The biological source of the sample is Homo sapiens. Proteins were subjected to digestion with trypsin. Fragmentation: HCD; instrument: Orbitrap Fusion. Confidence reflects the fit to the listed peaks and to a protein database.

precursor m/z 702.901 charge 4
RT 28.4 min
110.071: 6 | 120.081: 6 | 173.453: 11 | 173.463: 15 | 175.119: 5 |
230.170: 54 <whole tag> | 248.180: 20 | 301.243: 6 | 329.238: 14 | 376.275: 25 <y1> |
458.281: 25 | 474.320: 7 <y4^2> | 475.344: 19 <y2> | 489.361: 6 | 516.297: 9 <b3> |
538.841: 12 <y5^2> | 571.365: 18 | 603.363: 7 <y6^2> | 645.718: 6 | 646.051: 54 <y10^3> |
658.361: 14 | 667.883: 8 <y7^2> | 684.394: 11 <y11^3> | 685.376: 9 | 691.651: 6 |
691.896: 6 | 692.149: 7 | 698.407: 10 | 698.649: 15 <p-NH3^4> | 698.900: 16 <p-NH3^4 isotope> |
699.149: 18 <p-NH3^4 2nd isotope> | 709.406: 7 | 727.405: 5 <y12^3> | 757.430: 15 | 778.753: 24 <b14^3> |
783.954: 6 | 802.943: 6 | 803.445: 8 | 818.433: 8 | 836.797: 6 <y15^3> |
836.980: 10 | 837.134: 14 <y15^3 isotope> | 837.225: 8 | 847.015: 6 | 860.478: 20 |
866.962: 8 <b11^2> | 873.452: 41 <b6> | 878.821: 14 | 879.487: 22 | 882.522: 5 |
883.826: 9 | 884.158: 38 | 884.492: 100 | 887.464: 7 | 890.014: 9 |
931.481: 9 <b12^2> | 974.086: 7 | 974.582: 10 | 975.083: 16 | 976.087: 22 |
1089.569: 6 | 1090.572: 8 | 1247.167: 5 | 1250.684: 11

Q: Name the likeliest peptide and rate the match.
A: [+229.1629]-ATNLEDMLK[+229.1629]EEEK[+229.1629]DVK[+229.1629]
Probability: 99%

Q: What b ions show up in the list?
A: b3, b6, b11, b12 and b14.

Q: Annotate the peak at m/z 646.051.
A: What appears at m/z 646.051 is y10^3, namely the last 10 residues (MLKEEEKDVK), charge 3+.